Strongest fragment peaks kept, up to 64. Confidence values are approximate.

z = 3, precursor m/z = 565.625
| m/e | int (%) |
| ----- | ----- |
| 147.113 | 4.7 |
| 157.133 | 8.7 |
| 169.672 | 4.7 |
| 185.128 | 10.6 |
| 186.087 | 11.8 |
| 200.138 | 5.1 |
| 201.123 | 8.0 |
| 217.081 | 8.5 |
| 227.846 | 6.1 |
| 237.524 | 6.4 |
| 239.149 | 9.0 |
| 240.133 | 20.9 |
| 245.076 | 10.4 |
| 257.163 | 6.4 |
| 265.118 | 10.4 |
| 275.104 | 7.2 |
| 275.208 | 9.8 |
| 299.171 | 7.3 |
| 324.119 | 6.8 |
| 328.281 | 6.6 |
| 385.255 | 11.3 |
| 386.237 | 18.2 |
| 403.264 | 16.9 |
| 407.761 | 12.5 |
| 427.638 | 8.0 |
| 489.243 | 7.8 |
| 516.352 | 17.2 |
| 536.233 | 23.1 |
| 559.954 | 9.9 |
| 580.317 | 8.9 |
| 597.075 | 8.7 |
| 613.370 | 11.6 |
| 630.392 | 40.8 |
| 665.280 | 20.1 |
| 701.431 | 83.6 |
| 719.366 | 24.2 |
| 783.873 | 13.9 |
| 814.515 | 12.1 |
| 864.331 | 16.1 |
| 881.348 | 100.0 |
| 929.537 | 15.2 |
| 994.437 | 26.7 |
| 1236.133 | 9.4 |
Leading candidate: KEYDETDLANIQKK (confidence 0.99)
Matched intensity: 85%; Backbone bonds with an ion: 12 of 13; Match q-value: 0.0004; Protein match: F9L1.21 protein (At1g15270, Q9XI42); Organism: Arabidopsis thaliana; Observed mass: 1693.853 Da; Order not fixed by the main ion series: Y3-D4
Fragment annotation:
ion	m/z
y1	147.113
int LA-CO	157.133
int LA	185.128
int AN	186.087
int TD	217.081
b2-H2O	240.133
int DE	245.076
int QK	257.163
y2	275.208
int LAN	299.171
y3-H2O	385.255
y3-NH3	386.237
y3	403.264
y7 2+	407.761
y4	516.352
b4	536.233
precursor-NH3 3+	559.954
y10 2+	580.317
y5-NH3	613.370
y5	630.392
b5	665.280
y6	701.431
y12 2+	719.366
y13 2+	783.873
y7	814.515
b7-NH3	864.331
b7	881.348
y8	929.537
b8	994.437

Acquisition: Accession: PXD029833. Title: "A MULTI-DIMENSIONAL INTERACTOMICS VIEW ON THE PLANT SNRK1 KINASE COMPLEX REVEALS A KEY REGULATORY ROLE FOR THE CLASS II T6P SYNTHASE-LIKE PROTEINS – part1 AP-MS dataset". Sampled organism(s): Arabidopsis thaliana. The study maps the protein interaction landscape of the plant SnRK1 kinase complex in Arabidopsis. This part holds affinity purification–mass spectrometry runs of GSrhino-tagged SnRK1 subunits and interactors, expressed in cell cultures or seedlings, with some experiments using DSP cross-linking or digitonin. Proteins were digested with trypsin.